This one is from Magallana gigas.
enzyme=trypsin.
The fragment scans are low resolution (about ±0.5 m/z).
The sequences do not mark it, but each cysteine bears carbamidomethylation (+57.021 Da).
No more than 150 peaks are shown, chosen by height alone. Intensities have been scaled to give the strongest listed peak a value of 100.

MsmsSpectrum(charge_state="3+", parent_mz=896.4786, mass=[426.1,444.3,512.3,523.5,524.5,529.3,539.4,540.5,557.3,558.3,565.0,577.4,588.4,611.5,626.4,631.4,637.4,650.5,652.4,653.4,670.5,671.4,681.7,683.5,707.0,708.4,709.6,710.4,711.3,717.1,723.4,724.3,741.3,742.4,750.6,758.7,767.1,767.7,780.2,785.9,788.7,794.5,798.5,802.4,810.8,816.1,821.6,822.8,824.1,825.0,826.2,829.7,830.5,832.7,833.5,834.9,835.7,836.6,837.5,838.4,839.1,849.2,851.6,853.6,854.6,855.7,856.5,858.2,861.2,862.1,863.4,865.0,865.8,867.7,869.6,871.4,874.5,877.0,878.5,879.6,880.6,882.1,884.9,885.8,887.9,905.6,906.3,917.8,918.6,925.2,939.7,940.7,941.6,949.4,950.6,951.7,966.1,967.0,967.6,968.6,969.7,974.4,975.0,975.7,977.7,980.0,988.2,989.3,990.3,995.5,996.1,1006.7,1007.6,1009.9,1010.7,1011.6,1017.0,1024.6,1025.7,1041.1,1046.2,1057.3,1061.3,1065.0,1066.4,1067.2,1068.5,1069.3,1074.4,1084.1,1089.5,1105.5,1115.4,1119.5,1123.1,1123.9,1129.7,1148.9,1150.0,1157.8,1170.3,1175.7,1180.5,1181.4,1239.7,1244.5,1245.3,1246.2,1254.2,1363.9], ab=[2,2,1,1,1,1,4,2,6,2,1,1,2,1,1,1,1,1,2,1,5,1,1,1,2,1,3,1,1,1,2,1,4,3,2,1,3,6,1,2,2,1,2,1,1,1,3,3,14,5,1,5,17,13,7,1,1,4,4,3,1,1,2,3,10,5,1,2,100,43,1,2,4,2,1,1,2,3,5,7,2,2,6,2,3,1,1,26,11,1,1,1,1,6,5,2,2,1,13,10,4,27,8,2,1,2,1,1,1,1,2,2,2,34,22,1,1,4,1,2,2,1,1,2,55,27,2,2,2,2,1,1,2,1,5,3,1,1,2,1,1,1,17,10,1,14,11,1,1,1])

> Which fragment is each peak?
y7+ at 830.5; y12++ at 709.6; y13++ +D at 767.1; y14++ +M at 832.7; y15++ +G at 861.2; y16++ +L at 917.8; y17++ +I at 974.4; y18++ +A at 1009.9; y19++ +I at 1066.4; y21++ +DI at 1180.5; y22++ +Q at 1244.5; b4+ at 444.3; b5+ +I at 557.3; b6+ +I at 670.5; b7+ +A at 741.3; b8+ +I at 854.6; b9+ +L at 967.6; b10+ +G at 1024.6; b16++ at 865.0; b5-H2O+ at 539.4; b7-H2O+ at 723.4; b8-H2O+ at 836.6; b8-NH3+ at 837.5; b10-H2O+ at 1006.7; b5+ 13C at 558.3; b6+ 13C at 671.4; b7-H2O+ 13C at 724.3; b8+ 13C at 855.7; b10+ 13C at 1025.7

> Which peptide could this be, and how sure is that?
{"SLQDIIAILGMDELSEEDKLTVVR": 0.99}

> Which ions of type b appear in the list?
b4, b5, b6, b7, b8, b9, b10 and b16.

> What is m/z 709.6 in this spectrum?
m/z 709.6 is assigned as y12++, that is, the last 12 residues (ELSEEDKLTVVR), charge 2+.

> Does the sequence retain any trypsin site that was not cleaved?
1 found, after K19.

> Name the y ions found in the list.
y7, y12, y13, y14, y15, y16, y17, y18, y19, y21 and y22.